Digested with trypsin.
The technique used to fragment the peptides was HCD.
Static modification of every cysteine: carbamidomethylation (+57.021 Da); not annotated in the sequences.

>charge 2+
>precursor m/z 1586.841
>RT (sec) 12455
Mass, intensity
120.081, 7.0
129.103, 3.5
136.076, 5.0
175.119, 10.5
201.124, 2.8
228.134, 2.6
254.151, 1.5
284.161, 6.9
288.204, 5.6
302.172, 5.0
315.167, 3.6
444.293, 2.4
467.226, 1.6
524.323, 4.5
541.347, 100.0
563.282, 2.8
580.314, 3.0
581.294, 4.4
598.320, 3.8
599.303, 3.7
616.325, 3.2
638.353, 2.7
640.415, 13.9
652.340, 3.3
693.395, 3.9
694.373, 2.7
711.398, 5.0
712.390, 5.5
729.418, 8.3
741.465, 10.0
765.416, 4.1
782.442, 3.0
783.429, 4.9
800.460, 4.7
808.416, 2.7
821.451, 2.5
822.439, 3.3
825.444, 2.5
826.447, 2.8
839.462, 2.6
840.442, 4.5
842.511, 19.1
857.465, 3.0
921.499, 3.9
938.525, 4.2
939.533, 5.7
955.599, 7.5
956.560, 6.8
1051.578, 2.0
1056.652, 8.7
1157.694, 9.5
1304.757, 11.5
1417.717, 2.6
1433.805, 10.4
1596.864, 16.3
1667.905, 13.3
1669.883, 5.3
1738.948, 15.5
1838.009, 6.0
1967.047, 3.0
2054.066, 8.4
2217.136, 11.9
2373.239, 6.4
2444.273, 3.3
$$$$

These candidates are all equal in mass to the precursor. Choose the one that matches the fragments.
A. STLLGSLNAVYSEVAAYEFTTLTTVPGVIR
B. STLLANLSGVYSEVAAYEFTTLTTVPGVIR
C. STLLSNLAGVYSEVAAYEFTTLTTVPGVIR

Answer: C (STLLSNLAGVYSEVAAYEFTTLTTVPGVIR). Number of matched b and y ions: 22 for A, 24 for B and 26 for C.

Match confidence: 0.99
Fragment annotation:
541.347 → y5
842.511 → y8
1596.864 → y14
1738.948 → y16
640.415 → y6
1667.905 → y15
2217.136 → y20
1304.757 → y12
175.119 → y1
1433.805 → y13
741.465 → y7
1157.694 → y11
1056.652 → y10
2054.066 → y19
729.418 → b7
955.599 → y9
120.081 → Imm-F
284.161 → b3-H2O
2373.239 → y22
1838.009 → y17
288.204 → y2
712.390 → b7-NH3
302.172 → b3
136.076 → Imm-Y
711.398 → b7-H2O
783.429 → b8-NH3
800.460 → b8
524.323 → y5-NH3
840.442 → b9-NH3
938.525 → b10-H2O
598.320 → b6-H2O
599.303 → b6-NH3
315.167 → internal-LSN
2444.273 → y23
616.325 → b6
857.465 → b9
1967.047 → y18
782.442 → b8-H2O
201.124 → internal-LS
1417.717 → b14-NH3
839.462 → b9-H2O
228.134 → internal-NL
825.444 → y15-H2O++
444.293 → y4
254.151 → internal-VPG